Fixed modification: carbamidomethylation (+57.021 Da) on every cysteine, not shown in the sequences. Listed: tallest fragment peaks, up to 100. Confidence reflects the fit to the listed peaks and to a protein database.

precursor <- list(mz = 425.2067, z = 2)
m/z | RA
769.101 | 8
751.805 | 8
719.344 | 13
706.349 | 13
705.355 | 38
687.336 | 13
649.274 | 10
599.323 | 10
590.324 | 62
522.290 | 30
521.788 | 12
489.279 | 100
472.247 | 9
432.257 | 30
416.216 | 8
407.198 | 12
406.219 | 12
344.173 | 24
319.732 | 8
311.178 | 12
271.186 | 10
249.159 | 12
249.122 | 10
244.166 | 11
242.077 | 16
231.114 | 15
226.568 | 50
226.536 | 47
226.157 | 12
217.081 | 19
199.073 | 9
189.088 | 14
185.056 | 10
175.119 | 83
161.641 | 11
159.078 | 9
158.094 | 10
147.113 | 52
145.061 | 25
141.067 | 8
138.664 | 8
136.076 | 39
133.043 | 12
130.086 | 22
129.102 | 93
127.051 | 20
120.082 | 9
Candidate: GSDTGGSIR
ID confidence: near certain
PTMs: none; Monoisotopic mass: 848.3988 Da; Precursor mass error: +0.0 ppm; Explained intensity: 44%; Source protein: Glutamyl-tRNA(Gln) amidotransferase subunit A (gatA, A0ABX5QSR1); Neutral mass: 848.399 Da; Termini: one end was not made by the enzyme
Fragment annotation: 175.119: y1; 432.257: y4; 489.279: y5; 590.324: y6; 705.355: y7; 145.061: b2; 158.094: y1-NH3; 472.247: y5-NH3; 344.173: y7-H2O 2+; 127.051: b2-H2O; 242.077: b3-H2O; 141.067: TG-H2O internal; 159.078: TG internal; 189.088: DT-CO internal; 199.073: DT-H2O internal; 217.081: DT internal

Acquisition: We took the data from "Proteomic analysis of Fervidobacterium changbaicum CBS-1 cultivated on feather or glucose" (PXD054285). Origin (species): Fervidobacterium changbaicum. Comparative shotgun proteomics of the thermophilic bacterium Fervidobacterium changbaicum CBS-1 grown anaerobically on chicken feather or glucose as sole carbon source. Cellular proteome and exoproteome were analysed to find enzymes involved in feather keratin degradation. The sample: strain: CBS-1; genome: CP026721. The sample was digested using trypsin. The mass spectrometer was Orbitrap Exploris 480.